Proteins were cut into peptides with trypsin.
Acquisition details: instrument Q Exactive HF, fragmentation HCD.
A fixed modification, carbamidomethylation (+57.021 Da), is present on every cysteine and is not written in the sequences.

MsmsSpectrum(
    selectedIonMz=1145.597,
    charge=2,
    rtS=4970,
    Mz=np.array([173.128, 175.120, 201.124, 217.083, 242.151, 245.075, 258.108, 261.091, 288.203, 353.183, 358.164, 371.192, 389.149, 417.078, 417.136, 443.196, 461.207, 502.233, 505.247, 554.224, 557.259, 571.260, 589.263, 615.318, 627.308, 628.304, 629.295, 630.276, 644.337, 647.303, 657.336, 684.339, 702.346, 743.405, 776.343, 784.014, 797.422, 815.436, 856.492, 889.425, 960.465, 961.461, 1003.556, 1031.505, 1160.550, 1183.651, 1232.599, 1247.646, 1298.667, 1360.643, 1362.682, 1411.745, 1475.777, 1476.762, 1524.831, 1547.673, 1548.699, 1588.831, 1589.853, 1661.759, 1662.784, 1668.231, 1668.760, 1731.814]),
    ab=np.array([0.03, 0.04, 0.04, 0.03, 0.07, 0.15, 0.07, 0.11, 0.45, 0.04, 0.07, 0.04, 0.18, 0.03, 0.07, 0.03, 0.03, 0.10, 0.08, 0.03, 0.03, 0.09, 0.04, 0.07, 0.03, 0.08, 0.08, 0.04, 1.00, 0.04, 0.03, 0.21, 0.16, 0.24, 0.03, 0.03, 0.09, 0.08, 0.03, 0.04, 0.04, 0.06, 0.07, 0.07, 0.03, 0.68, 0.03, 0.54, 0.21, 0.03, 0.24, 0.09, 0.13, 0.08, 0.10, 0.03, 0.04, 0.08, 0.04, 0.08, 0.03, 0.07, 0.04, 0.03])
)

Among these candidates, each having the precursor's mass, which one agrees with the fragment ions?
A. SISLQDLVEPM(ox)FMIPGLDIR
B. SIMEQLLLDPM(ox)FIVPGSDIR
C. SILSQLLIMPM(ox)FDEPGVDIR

Choose B, SIMEQLLLDPM(ox)FIVPGSDIR. Match counts for b and y ions: 5 for A, 15 for B and 3 for C.

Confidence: near certain, 99%
Matched peaks:
| m/z | ion |
|---|---|
| 173.128 | a2 |
| 175.120 | y1 |
| 201.124 | b2 |
| 242.151 | QL internal |
| 258.108 | EQ internal |
| 261.091 | ME internal |
| 288.203 | y2 |
| 353.183 | EQL-H2O internal |
| 371.192 | EQL internal |
| 389.149 | MEQ internal |
| 443.196 | b4-H2O |
| 461.207 | b4 |
| 502.233 | IMEQ internal |
| 505.247 | PM(ox)FI internal |
| 571.260 | b5-H2O |
| 589.263 | b5 |
| 615.318 | y11-H2O^2 |
| 627.308 | y6-NH3 |
| 644.337 | y6 |
| 684.339 | b6-H2O |
| 702.346 | b6 |
| 743.405 | y7 |
| 797.422 | b7-H2O |
| 815.436 | b7 |
| 856.492 | y8 |
| 1003.556 | y9 |
| 1183.651 | y11-CH4SO |
| 1247.646 | y11 |
| 1298.667 | y12-CH4SO |
| 1362.682 | y12 |
| 1475.777 | y13 |
| 1588.831 | y14 |